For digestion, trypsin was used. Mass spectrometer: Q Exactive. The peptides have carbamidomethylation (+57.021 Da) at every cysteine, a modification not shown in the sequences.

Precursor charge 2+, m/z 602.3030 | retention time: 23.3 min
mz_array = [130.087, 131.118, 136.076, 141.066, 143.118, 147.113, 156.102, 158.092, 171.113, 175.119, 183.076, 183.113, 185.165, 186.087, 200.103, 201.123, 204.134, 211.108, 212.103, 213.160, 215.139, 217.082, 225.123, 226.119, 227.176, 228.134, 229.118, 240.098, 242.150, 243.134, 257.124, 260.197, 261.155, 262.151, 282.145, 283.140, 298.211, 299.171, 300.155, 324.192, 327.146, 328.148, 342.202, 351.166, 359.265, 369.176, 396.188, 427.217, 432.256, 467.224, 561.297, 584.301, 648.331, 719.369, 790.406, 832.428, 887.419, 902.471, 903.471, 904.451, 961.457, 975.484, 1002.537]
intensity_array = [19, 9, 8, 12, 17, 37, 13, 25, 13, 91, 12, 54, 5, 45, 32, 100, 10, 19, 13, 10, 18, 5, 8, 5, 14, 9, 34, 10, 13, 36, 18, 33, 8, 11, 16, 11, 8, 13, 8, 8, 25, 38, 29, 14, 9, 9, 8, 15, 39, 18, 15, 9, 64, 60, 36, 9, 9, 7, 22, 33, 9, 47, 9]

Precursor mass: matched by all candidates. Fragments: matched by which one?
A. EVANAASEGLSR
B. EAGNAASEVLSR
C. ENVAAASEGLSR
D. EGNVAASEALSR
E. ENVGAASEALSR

Answer: A, EVANAASEGLSR.

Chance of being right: 0.99
Marked peaks:
201.123 → a2
175.119 → y1
648.331 → y6
719.369 → y7
975.484 → y10
186.087 → int(AN)
432.256 → y4
790.406 → y8
229.118 → b2
904.451 → y9
158.092 → y1-NH3
211.108 → b2-H2O
467.224 → b5-H2O
257.124 → int(ANA)
143.118 → int(VA-CO)
282.145 → b3-H2O
561.297 → y5
171.113 → int(VA)
262.151 → y2
887.419 → y9-NH3
300.155 → b3
396.188 → b4-H2O
217.082 → int(SE)